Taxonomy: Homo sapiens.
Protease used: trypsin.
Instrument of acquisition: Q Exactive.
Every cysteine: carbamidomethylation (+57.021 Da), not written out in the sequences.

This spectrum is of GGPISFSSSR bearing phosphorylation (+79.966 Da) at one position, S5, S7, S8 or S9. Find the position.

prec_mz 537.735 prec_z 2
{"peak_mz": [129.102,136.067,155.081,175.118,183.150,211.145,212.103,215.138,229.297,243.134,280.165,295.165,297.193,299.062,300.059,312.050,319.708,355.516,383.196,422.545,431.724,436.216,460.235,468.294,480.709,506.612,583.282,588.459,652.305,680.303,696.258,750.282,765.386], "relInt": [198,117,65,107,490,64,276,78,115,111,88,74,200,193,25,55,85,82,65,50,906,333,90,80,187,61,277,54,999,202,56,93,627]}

Judged by y(4) at 436.216 and y(5) at 583.282, the fit is to S5 and not to S7. ion(s): y(4) at 436.216 and y(5) at 583.282 | fits: S5 | does not fit: S8. There is a fit between y(4) at 436.216 and y(5) at 583.282 and S5, and none between y(4) at 436.216 and y(5) at 583.282 and S9. The modification sits at S5, so the peptide is GGPIS(+79.97)FSSSR.

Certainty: 99%
Annotated peaks: 155.081 -> internal GP, 175.118 -> y(1), 183.150 -> internal PI-28, 211.145 -> internal PI, 212.103 -> b(3), 383.196 -> y(7)-98^2+, 431.724 -> y(8)-98^2+, 436.216 -> y(4), 460.235 -> y(9)-98^2+, 480.709 -> y(8)^2+, 583.282 -> y(5), 652.305 -> y(6)-98, 750.282 -> y(6), 765.386 -> y(7)-98